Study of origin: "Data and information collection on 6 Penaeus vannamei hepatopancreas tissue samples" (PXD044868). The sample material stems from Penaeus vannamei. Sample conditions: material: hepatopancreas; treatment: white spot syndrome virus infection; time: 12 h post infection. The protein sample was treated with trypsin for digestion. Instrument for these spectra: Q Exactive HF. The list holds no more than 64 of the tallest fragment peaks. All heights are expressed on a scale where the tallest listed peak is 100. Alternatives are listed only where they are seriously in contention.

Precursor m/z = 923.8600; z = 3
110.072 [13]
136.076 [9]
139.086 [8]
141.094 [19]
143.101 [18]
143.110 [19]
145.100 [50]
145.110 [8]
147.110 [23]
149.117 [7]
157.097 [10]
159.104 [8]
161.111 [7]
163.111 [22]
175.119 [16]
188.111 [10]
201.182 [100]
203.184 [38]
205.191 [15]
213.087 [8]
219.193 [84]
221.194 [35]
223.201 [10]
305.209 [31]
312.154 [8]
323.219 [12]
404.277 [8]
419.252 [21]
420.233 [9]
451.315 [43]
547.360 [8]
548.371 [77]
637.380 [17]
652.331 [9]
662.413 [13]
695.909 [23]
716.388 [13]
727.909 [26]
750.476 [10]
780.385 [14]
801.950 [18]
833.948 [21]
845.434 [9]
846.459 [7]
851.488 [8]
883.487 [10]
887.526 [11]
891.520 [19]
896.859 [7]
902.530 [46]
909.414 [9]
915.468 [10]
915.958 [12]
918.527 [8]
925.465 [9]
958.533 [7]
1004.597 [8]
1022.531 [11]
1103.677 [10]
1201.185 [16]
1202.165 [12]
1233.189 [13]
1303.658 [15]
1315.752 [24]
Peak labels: int PDV (312.154), b_1+ (419.252), y_1+ (451.315), y_2+ (548.371), y_3+ (662.413), b_4-CH4SO+ (716.388), b_7++ (727.909), b_4+ (780.385), b_9++ (833.948), b_5-CH4SO+ (845.434), b_10++ (883.487), y_5+ (891.520), precursor-CH4SO+++ (902.530), b_5+ (909.414), y_6+ (1004.597), b_6+ (1022.531), y_7+ (1103.677), y_9+ (1315.752)
ID: (+304.21)-NM(+15.99)VDELK(+304.21)PDVITQNPK(+304.21)
How sure: 99%
Modifications: an iTRAQ 8-plex tag on the N-terminus, oxidation on M2, an iTRAQ 8-plex tag on K7 and an iTRAQ 8-plex tag on K16 | Formula: C100[13C]21H205N30[15N]3O37S | Monoisotopic mass: 2768.5510 Da | Bonds covered: 11 of 15 | Observed mass: 2768.558 Da | Order not shown by the fragments: M2-D4, P8-D9, T12-Q13